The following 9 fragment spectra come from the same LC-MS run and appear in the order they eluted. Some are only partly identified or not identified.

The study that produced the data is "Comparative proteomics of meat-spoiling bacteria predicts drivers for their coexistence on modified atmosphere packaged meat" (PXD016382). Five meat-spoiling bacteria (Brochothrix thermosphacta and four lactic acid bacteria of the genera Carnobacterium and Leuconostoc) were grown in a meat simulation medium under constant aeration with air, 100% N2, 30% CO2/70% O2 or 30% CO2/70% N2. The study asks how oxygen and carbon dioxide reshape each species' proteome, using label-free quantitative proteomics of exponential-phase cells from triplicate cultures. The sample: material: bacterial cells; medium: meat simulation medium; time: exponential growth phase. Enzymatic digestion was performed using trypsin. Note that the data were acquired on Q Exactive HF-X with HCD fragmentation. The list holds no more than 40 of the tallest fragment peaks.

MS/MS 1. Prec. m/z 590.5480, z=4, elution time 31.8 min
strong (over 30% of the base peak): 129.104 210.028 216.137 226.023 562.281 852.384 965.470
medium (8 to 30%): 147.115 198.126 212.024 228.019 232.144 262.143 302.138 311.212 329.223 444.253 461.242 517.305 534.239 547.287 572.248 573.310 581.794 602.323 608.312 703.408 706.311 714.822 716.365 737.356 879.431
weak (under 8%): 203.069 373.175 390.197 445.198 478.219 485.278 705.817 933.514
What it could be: {"QVIM(ox)SHRDDTDNVQSVPSVSK at M+1": "40%"}
Measured neutral mass: 2358.163 Da (M+1 peak)
Fragment annotation: 147.12 y(1) +K, 517.31 y(5), 703.41 y(7) +SV, 714.82 b(12)(2+), 216.14 y(2)-H2O, 965.47 b(8)-H2O, 705.82 b(12)-H2O(2+), 706.31 b(12)-NH3(2+)

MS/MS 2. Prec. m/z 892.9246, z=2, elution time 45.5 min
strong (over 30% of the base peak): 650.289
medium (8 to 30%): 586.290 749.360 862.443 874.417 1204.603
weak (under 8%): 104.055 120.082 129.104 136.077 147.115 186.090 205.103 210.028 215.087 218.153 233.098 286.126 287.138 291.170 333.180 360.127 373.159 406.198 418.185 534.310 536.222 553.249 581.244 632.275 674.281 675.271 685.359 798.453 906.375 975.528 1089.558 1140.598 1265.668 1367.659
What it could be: {"MTANYN(deam)NILVPM(ox)DGSK": "90%", "MTANYNN(deam)ILVPM(ox)DGSK": "5%"}
The doubt is over which residue is modified.
Mass error: +12.6 ppm; Protein match: Universal stress protein (KII88_08655, A0AB35G1F1); Species: Leuconostoc gelidum; Measured neutral mass: 1783.835 Da
Fragment annotation under the best match: 147.12 y(1) +K, 291.17 y(3) +GS, 406.20 y(4) +D, 650.29 y(6) +PM(ox), 749.36 y(7) +V, 862.44 y(8) +L, 975.53 y(9) +I, 1204.60 y(11) +N(deam)N, 1367.66 y(12) +Y, 233.10 b(2) +MT, 418.19 b(4) +AN, 581.24 b(5) +Y, 129.10 y(1)-H2O, 586.29 y(6)-CH4SO, 632.28 y(6)-H2O, 685.36 y(7)-CH4SO, 1140.60 y(11)-CH4SO, 215.09 b(2)-H2O, 286.13 b(3)-H2O, 906.38 b(8)-NH3, 205.10 a(2), 553.25 a(5), 186.09 int AN, 287.14 int TAN, 360.13 int PM(ox)D, 104.06 immonium M, 136.08 immonium Y

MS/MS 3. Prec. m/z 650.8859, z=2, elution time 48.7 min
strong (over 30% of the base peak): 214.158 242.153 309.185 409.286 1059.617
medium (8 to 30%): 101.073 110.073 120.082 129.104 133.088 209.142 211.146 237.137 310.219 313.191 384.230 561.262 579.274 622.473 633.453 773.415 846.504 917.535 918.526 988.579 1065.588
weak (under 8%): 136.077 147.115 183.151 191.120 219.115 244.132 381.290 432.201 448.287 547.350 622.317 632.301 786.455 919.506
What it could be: {"(cam)-ALAAAGLEVTSIK": "65%"}
Measured neutral mass: 1299.757 Da
Fragment annotation: 147.12 y(1) +K, 547.35 y(5), 846.50 y(8) +GLE, 917.54 y(9) +A, 988.58 y(10) +A, 1059.62 y(11) +A, 242.15 b(2) +(cam)-AL, 313.19 b(3) +A, 384.23 b(4) +A, 129.10 y(1)-H2O, 101.07 a(1), 214.16 a(2)

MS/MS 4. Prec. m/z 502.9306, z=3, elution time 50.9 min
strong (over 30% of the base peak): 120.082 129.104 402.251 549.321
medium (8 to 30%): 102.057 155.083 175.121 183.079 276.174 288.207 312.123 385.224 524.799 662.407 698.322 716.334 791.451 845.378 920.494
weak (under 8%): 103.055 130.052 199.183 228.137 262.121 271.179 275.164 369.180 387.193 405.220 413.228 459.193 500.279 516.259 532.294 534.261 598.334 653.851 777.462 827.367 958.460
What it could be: {"EAE(-h2o)FKEELFNLR": "85%"}
Mass error: +12.3 ppm; Protein match: Large ribosomal subunit protein uL29 (rpmC, A0AB35FZN4); Species: Leuconostoc gelidum; Measured neutral mass: 1505.770 Da
Fragment annotation: 175.12 y(1) +R, 288.21 y(2) +L, 402.25 y(3) +N, 549.32 y(4) +F, 275.16 y(4)(2+), 662.41 y(5) +L, 791.45 y(6) +E, 920.49 y(7) +E, 524.80 y(8)(2+) +K, 598.33 y(9)(2+) +F, 653.85 y(10)(2+) +E(-h2o), 312.12 b(3) +EAE(-h2o), 459.19 b(4) +F, 716.33 b(6) +KE, 845.38 b(7) +E, 958.46 b(8) +L, 271.18 y(2)-NH3, 385.22 y(3)-NH3, 532.29 y(4)-NH3, 183.08 b(2)-H2O, 698.32 b(6)-H2O, 827.37 b(7)-H2O, 102.06 a(1), 228.14 int NL, 262.12 int FN, 276.17 int FK, 369.18 int KEE-H2O, 387.19 int KEE, 405.22 int FKE, 500.28 int KEEL, 534.26 int FKEE, 120.08 immonium F

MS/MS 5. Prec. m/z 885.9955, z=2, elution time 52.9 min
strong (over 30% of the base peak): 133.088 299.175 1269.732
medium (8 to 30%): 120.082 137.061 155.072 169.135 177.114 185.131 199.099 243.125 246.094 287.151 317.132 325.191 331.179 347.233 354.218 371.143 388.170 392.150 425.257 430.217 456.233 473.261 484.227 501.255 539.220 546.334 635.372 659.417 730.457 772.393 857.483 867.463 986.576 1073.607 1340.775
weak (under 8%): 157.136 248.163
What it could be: {"ALNMAPVSGQAALAQLSK at M+1": "99%"}
Measured neutral mass: 1769.976 Da (M+1 peak)
Fragment annotation: 347.23 y(3) +LSK, 546.33 y(5) +AQ, 659.42 y(6) +L, 730.46 y(7) +A, 986.58 y(10) +GQA, 1073.61 y(11) +S, 1269.73 y(13) +PV, 635.37 y(13)(2+), 1340.78 y(14) +A, 185.13 b(2) +AL, 299.18 b(3) +N, 430.22 b(4) +M, 501.26 b(5) +A, 484.23 b(5)-NH3, 157.14 a(2), 473.26 a(5), 246.09 int NM, 317.13 int NMA

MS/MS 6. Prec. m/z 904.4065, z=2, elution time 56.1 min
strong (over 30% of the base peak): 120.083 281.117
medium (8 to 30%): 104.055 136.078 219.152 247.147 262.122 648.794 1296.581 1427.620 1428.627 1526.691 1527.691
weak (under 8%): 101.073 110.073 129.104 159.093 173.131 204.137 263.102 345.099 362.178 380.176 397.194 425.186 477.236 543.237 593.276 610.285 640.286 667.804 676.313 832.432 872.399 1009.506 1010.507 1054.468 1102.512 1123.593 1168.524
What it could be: {"GGFYSELYHNQMVFD at M+1": "99%"}
Measured neutral mass: 1806.798 Da (M+1 peak)
Fragment annotation: 281.12 y(2) +FD, 262.12 b(3) +GGF, 425.19 b(4) +Y, 1054.47 b(9), 1168.52 b(10) +N, 1296.58 b(11) +Q, 648.79 b(11)(2+), 1427.62 b(12) +M, 1526.69 b(13) +V, 263.10 y(2)-H2O, 362.18 y(3)-H2O, 1527.69 y(12)-H2O, 640.29 b(11)-NH3(2+), 397.19 a(4), 219.15 int VF-CO, 247.15 int VF, 543.24 int YHNQ, 101.07 immonium Q, 104.06 immonium M, 110.07 immonium H, 120.08 immonium F, 136.08 immonium Y, 1428.63 b(12) M+1

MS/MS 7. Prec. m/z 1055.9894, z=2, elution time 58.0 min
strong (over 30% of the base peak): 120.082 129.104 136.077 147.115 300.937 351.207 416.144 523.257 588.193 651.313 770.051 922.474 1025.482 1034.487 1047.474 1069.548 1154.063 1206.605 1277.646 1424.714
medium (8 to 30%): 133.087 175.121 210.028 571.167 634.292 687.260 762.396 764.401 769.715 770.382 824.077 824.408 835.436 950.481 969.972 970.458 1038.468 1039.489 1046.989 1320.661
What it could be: {"(carb)-ENGEDVFAHFSAIQGDGFK": "85%"}
Mass error: +11.9 ppm; Protein match: Cold-shock protein (KII88_07250, A0AB35G037); Species: Leuconostoc gelidum; Measured neutral mass: 2109.964 Da
Fragment annotation: 147.12 y(1) +K, 351.21 y(3) +GF, 523.26 y(5) +GD, 651.31 y(6) +Q, 764.40 y(7) +I, 835.44 y(8) +A, 922.47 y(9) +S, 1069.55 y(10) +F, 1206.61 y(11) +H, 1277.65 y(12) +A, 1424.71 y(13) +F, 762.40 y(14)(2+) +V, 969.97 y(18)(2+), 588.19 b(5), 687.26 b(6) +V, 129.10 y(1)-H2O, 634.29 y(6)-NH3, 571.17 b(5)-NH3, 1046.99 prec-H2O(2+), 1047.47 prec-NH3(2+), 416.14 int NGED, 120.08 immonium F

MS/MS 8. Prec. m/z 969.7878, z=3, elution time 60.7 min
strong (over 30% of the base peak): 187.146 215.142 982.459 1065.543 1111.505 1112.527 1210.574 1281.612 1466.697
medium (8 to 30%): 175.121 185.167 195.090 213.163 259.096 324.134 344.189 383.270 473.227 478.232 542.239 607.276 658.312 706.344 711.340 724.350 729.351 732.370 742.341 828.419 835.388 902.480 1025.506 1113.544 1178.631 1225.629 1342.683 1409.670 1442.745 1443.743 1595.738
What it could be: {"GHEFATVTQNMDM(ox)TTLSNYLEEVMK at M+2": "45%", "GHEFATVTQNM(ox)DMTTLSNYLEEVMK at M+2": "45%"}
The doubt is over which residue is modified.
Protein match: Phosphoketolase family protein (KII88_08430, A0AB35G1H8); Species: Leuconostoc gelidum; Measured neutral mass: 2906.342 Da (M+2 peak)
Fragment annotation under the best match: 1025.51 y(8), 1112.53 y(9) +S, 1225.63 y(10) +L, 195.09 b(2) +GH, 324.13 b(3) +E, 542.24 b(5) +FA, 742.34 b(7) +TV, 724.35 b(7)-H2O

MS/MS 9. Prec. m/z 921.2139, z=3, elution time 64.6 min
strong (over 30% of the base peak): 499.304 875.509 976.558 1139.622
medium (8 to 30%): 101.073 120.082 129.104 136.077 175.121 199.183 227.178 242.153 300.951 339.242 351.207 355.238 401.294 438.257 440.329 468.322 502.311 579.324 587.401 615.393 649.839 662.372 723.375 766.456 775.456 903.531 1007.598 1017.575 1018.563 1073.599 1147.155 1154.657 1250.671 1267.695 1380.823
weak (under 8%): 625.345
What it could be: {"ILAGLFPLKPTAASLQYTPYVDILR at M+1": "90%"}
Measured neutral mass: 2760.620 Da (M+1 peak)
Fragment annotation: 175.12 y(1) +R, 401.29 y(3) +IL, 875.51 y(7), 438.26 y(7)(2+), 976.56 y(8) +T, 1139.62 y(9) +Y, 1147.16 y(20)(2+), 227.18 b(2) +IL, 355.24 b(4) +AG, 468.32 b(5) +L, 615.39 b(6) +F, 625.35 y(10)-H2O(2+), 199.18 a(2), 440.33 a(5), 587.40 a(6), 242.15 int LQ, 339.24 int PLK, 101.07 immonium Q, 120.08 immonium F, 136.08 immonium Y